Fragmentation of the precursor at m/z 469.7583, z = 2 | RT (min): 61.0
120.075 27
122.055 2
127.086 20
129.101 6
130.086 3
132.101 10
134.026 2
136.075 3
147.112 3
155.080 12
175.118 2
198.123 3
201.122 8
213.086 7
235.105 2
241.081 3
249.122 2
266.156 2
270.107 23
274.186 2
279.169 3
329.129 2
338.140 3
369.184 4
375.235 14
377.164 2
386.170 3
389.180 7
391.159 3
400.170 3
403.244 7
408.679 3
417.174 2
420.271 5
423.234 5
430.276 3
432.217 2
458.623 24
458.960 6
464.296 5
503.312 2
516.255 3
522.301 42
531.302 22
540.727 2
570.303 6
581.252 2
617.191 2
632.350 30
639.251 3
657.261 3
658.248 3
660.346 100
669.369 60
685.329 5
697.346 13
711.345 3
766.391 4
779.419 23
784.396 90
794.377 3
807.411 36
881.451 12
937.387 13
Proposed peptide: RVFQEFI
Posterior probability: 70%
Alternative assignments: anything else (30%)
Peak labels:
| m/z | ion |
|---|---|
| 132.101 | y1+ |
| 266.156 | b4++ |
| 279.169 | y2+ |
| 403.244 | b3+ |
| 531.302 | b4+ |
| 632.350 | a5+ |
| 660.346 | b5+ |
| 779.419 | a6+ |
| 807.411 | b6+ |

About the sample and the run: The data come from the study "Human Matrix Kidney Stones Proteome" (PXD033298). The sample was sourced from Homo sapiens. Stones ground on dry ice, extracted in guanidine HCl/EDTA, FASP with trypsin digestion, C18 and SDB-RPS StageTip cleanup; nanoLC-MS/MS on Orbitrap Fusion, EasySpray C18, positive mode DDA top 20 HCD. Conditions of this sample: material: kidney matrix stone; clinical group: nephrolithiasis; extract: guanidine HCl/EDTA protein extract, tryptic digest. Digestion of the proteins employed trypsin. The spectra were recorded on Orbitrap Fusion.